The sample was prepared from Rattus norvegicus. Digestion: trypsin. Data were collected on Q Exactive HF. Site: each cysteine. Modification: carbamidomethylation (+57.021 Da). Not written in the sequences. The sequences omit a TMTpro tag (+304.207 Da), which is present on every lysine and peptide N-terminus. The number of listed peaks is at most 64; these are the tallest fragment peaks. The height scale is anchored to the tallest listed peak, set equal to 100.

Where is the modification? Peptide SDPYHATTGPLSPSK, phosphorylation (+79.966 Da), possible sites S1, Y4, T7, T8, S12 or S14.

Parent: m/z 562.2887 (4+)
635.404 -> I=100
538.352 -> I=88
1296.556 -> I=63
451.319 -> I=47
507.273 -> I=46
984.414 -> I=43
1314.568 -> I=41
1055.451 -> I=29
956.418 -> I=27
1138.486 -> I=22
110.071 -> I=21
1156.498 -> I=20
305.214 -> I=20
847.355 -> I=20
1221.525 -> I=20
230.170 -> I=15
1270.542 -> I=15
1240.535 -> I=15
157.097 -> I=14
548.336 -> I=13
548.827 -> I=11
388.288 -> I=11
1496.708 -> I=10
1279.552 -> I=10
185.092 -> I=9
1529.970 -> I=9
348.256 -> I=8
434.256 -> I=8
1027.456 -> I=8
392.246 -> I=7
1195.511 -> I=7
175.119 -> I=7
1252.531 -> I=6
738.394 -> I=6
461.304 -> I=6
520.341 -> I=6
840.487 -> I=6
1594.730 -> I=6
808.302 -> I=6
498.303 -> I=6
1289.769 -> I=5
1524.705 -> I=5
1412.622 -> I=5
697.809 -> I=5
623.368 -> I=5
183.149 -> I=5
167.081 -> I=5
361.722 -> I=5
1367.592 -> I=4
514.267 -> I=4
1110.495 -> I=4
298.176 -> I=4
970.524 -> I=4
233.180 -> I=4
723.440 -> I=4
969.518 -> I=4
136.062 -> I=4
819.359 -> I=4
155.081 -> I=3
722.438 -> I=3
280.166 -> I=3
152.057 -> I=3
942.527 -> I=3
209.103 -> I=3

Y4 accounts for b1 at 392.246 and b2 at 507.273, which S1 cannot do. b4 at 847.355, b5 at 984.414 and b6 at 1055.451 will fit Y4 but will not fit T7. The ions b5 at 984.414, b6 at 1055.451 and b7 at 1156.498 fit Y4 and not T8. Assigned site Y4: SDPY(ph)HATTGPLSPSK.

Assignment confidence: 99%
Fragment ions: 451.319 [y1], 538.352 [y2], 635.404 [y3], 722.438 [y4], 361.722 [y4²⁺], 392.246 [b1], 507.273 [b2], 847.355 [b4], 984.414 [b5], 1055.451 [b6], 1156.498 [b7], 1314.568 [b9], 1524.705 [b11], 520.341 [y2-H2O], 1138.486 [b7-H2O], 1296.556 [b9-H2O], 819.359 [a4], 956.418 [a5], 1027.456 [a6], 1496.708 [a11], 155.081 [int GP], 157.097 [int SP-CO], 167.081 [int SP-H2O], 185.092 [int SP], 209.103 [int HA], 280.166 [int PLS-H2O], 298.176 [int PLS], 110.071 [immonium H], 305.214 [intact tag]